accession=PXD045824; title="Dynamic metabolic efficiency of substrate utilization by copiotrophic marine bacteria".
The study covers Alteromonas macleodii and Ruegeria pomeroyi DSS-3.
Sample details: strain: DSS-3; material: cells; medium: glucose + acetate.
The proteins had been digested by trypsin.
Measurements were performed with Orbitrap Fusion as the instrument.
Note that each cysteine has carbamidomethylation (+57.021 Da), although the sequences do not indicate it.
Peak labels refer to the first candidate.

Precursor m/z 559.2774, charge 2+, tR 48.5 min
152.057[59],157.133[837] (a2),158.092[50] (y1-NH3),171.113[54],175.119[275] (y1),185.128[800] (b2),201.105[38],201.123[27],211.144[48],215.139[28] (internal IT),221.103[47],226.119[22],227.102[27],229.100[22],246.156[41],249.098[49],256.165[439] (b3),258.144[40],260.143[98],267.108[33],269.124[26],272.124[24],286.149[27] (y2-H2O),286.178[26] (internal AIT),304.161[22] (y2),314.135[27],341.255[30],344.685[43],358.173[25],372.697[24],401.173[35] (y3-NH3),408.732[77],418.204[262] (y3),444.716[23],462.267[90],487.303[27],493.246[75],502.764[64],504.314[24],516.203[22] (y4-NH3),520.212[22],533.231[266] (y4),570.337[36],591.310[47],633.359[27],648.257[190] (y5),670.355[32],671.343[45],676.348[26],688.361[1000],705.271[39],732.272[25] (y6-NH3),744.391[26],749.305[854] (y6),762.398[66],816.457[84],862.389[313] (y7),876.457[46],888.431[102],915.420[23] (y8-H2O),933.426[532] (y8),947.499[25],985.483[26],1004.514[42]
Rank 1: ALAITDDNER
Confidence in the match: near certain, 99%